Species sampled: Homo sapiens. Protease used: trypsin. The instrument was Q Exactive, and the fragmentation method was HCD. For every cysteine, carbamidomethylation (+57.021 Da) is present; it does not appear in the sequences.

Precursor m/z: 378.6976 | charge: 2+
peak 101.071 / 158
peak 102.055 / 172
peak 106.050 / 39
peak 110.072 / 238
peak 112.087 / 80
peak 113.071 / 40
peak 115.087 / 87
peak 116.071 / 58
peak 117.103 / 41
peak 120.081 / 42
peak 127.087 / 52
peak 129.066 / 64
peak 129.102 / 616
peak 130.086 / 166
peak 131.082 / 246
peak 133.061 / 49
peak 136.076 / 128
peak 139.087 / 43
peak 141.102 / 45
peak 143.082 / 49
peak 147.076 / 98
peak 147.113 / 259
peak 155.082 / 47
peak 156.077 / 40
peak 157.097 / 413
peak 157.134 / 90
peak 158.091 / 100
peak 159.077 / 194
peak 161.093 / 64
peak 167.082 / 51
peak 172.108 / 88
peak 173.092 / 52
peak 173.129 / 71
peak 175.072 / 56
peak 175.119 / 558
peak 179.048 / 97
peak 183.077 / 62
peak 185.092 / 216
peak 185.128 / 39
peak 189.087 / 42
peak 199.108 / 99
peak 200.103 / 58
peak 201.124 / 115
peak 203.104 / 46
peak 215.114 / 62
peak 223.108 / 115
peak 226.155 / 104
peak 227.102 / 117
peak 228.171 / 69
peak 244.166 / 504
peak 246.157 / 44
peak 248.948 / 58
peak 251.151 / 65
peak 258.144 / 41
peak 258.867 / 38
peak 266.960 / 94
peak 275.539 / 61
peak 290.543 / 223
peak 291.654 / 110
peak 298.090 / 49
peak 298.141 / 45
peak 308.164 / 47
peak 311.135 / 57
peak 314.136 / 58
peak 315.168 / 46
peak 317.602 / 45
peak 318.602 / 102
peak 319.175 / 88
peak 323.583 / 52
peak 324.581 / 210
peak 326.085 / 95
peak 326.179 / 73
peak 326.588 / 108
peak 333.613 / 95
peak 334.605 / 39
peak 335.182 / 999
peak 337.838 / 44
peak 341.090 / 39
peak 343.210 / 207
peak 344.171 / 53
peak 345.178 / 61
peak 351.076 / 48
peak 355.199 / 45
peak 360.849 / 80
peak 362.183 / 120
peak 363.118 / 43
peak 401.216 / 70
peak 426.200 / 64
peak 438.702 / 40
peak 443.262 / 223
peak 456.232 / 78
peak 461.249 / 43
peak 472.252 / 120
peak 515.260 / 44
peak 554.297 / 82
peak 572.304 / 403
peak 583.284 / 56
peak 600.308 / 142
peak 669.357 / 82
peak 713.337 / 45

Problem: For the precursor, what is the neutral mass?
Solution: 755.381 Da, i.e. (m/z − 1.00728) × 2.

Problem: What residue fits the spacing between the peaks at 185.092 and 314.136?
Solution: It works out to 129.044, which fits glutamate (E) (residue mass 129.043).

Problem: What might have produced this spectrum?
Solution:
1. SPEAQPK (0.95)

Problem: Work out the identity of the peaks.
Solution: 335.18 is y6(2+), 129.10 is y1-H2O, 244.17 is y2, 157.10 is a2, 572.30 is y5, 147.11 is y1, 443.26 is y4, 185.09 is b2, 102.06 is imm. E, 130.09 is y1-NH3, 101.07 is imm. Q, 226.16 is y2-H2O, 554.30 is y5-H2O, 669.36 is y6, 326.18 is y6-H2O(2+), 426.20 is int. PEAQ, 314.14 is b3, 167.08 is b2-H2O, 355.20 is y3-NH3, 298.14 is int. PEA

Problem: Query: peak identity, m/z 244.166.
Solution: m/z 244.166, ion y2, the last 2 residues (PK), charge 1+.